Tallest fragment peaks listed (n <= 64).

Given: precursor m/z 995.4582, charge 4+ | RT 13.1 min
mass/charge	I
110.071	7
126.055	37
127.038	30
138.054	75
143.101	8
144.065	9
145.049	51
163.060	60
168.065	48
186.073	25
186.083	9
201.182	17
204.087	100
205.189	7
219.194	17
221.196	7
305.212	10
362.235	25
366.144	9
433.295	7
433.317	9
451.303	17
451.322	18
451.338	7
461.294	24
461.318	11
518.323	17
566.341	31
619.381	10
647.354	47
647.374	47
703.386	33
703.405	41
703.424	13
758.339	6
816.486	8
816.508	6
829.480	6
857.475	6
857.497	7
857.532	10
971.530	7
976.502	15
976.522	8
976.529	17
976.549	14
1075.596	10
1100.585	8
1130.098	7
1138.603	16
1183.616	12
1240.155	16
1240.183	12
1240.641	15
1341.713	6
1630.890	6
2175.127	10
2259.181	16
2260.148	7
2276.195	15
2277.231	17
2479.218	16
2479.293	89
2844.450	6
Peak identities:
H immonium	110.071
oxonium HexNAc fragment	138.054
oxonium HexNAc fragment	144.065
oxonium HexNAc-2H2O	168.065
oxonium HexNAc-H2O	186.073
oxonium HexNAc	204.087
tag ion	305.212
b1	362.235
oxonium HexHexNAc	366.144
y1	451.322
b2	461.294
b3	518.323
y2	566.341
b4	647.374
y3	703.405
y4	816.486
b6	857.497
b7	971.530
y5	976.522
y6	1075.596
b8	1100.585
Y0(2+)	1138.603
b9-H2O	1183.616
Y1(2+)	1240.155
Y2(2+)	1341.713
Y0	2276.195
Y1	2479.293
Y3	2844.450
Peptide matches:
#1 (itraq8)-GVGEPLN(HexNAc2Hex8)ETVC(cam)IHDK(itraq8) [90%]
Modifications: an iTRAQ 8-plex tag on the N-terminus, an N-glycan of composition HexNAc2Hex8 on N7, carbamidomethylation on C11 and an iTRAQ 8-plex tag on K15
Formula: C148[13C]14H268N28[15N]2O81S
Precursor error: +3.3 ppm
Matched intensity: 54%
Measured neutral mass: 3977.804 Da

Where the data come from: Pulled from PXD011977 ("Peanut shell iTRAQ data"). Biological source: Arachis hypogaea. The sample: run type: fraction series; material: shell; extract: high-pH reversed-phase peptide fraction; itraq channels: mixed treatment conditions. Proteolysis: trypsin. Measured on TripleTOF 5600.